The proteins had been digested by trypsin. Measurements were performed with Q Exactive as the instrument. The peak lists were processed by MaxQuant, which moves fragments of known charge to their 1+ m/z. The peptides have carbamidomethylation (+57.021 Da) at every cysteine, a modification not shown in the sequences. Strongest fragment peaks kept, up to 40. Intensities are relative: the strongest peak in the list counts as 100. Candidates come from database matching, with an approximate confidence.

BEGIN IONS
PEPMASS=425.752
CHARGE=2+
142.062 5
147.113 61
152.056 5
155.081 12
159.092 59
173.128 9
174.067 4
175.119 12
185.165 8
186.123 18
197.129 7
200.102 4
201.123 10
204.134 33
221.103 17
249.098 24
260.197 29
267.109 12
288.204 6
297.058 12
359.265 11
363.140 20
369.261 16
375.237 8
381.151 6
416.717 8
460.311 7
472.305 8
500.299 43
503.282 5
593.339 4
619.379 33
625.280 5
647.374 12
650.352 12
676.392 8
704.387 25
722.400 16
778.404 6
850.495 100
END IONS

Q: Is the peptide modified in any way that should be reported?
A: No, none.

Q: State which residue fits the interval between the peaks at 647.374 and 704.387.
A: The gap comes to 57.013. The residue that fits is glycine (G), residue mass 57.021.

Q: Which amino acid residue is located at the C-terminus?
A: Lysine (K)

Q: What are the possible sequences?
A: RLVMFGK [0.85]

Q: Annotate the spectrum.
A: y1+ (147.11), y2-H2O+ (186.12), y2+ (204.13), b3+ (369.26), a4+ (472.31), b4+ (500.30), a5+ (619.38), b5+ (647.37), a6+ (676.39), b6+ (704.39), p+ (850.50)